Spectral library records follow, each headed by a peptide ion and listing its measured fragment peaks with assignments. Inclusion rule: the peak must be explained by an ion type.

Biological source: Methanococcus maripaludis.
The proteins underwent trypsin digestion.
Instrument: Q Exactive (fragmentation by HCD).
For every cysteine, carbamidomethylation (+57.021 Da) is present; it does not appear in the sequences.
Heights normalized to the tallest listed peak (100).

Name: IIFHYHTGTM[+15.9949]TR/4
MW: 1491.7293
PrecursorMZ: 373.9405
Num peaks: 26
110.072 47 imm H
112.087 8 imm R-NH3
120.081 100 imm F
136.076 14 imm Y
158.093 13 y1-NH3
175.119 71 y1
199.181 28 a2
212.103 9 y3++
227.176 5 b2
276.167 20 y2
359.206 18 y3-CH4SO
423.203 6 y3
448.199 15 int FHY
517.274 14 y5-CH4SO
524.250 6 y4
528.255 9 y9-CH4SO++
560.251 6 y9++
581.271 8 y5
618.319 10 y6-CH4SO
624.784 5 y10-H2O++
664.309 5 y6-H2O
682.319 10 y6
755.383 17 y7-CH4SO
819.378 10 y7
918.442 8 y8-CH4SO
982.441 5 y8
Assignment confidence: 99%